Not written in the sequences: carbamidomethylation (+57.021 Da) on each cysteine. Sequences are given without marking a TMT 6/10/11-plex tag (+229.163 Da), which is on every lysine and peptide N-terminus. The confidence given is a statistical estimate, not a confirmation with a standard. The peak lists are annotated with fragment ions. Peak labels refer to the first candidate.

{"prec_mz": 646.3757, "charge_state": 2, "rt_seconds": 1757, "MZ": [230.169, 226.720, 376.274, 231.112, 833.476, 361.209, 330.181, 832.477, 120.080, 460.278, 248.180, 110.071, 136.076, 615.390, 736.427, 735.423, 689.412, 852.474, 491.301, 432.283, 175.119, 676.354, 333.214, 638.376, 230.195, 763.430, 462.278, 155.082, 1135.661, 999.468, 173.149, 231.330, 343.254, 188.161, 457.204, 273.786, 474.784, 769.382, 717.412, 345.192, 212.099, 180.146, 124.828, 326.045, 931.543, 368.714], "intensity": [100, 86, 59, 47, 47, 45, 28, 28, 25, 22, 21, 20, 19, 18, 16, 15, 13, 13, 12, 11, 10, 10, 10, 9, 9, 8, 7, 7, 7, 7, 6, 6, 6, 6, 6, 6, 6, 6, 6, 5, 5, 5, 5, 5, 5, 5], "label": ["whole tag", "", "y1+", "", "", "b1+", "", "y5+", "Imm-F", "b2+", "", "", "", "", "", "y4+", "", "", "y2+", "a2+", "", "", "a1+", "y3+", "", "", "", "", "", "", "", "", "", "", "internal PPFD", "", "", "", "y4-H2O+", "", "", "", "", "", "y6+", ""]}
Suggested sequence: MVPPFDK
How sure: 0.99
Modifications: only the fixed ones
Bond coverage: 6 of 6
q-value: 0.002
Termini: one end was not made by the enzyme
Order taken from the database: none

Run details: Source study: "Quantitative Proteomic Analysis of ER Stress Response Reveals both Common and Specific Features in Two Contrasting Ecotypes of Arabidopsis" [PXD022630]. Species: Arabidopsis thaliana. Sample conditions: material: whole seedlings. Proteins were cut into peptides with trypsin. The fragmentation method was HCD, and the measurements were made on Q Exactive.